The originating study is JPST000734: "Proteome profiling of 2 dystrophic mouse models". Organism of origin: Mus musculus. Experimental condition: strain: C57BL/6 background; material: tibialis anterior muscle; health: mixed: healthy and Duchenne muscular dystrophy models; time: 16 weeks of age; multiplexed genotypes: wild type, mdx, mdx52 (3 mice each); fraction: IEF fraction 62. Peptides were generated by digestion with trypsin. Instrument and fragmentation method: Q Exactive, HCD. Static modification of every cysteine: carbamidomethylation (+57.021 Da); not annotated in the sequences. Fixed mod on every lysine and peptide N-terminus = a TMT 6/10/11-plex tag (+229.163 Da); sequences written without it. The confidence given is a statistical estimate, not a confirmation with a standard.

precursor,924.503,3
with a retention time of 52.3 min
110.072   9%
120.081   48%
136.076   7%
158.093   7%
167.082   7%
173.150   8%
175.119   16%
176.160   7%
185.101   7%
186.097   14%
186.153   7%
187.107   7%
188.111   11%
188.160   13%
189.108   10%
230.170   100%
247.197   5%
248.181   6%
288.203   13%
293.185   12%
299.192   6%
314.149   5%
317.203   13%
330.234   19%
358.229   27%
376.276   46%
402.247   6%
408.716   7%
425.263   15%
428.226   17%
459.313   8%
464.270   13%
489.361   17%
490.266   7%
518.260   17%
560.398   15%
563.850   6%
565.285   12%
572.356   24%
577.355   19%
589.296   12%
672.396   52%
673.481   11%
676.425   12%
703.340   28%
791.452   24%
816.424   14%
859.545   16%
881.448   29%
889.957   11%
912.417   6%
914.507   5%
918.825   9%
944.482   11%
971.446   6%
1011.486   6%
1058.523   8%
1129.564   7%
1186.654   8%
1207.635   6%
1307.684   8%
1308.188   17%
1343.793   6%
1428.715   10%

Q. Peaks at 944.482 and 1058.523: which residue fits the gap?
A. The step is 114.041; asparagine (N) has residue mass 114.043 and matches it.

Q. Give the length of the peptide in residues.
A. The peptide has 21 residues.

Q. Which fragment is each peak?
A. 230.17 [intact tag]; 330.23 [a1]; 358.23 [b1]; 376.28 [y1]; 489.36 [y2]; 490.27 [a2]; 518.26 [b2]; 560.40 [y3]; 572.36 [y8++]; 589.30 [b3]; 672.40 [y10++]; 673.48 [y4]; 703.34 [b4]; 816.42 [b5]; 859.55 [y6]; 914.51 [y15++]; 918.83 [parent-NH3+++]; 944.48 [b6]; 1058.52 [b7]; 1129.56 [b8]; 1207.64 [y20++]; 1343.79 [y10]; 1428.72 [b11]

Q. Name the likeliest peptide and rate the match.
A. QCANLQNAIADAEQRGELALK
Assignment confidence: 0.99